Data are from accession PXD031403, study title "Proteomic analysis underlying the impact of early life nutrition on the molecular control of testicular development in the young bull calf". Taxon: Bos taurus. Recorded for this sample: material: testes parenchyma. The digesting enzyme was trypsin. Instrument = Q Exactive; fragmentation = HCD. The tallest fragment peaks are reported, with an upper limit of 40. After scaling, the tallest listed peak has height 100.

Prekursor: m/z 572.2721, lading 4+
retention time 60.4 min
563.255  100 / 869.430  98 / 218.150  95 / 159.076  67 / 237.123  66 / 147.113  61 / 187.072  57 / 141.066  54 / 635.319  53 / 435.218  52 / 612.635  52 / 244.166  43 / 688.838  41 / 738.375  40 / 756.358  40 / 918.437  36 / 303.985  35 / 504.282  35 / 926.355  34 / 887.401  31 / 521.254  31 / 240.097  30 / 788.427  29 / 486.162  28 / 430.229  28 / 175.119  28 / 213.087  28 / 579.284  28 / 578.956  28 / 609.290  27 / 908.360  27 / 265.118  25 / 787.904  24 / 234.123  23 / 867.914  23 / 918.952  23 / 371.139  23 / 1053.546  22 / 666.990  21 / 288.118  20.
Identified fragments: 159.076 (a2); 175.119 (y1); 187.072 (b2); 237.123 (internal TY-CO); 265.118 (internal TY); 288.118 (b3); 435.218 (y7++); 504.282 (y4); 578.956 (y15+++); 612.635 (y16+++); 635.319 (y5); 666.990 (y17+++); 688.838 (y12++); 738.375 (y13++); 787.904 (y14++); 867.914 (y15++); 869.430 (y7); 918.437 (y16++); 1053.546 (y9)
Rank 1: GETYTC[+57.0215]VVGHEALPHMVTER [99%]
Elemental formula: C97H152N28O32S2; Calculated mass: 2285.0569 Da; Error: +1.1 ppm; Intensity explained: 49%; Cleavages seen: 12 of 19; Precursor neutral mass: 2285.059 Da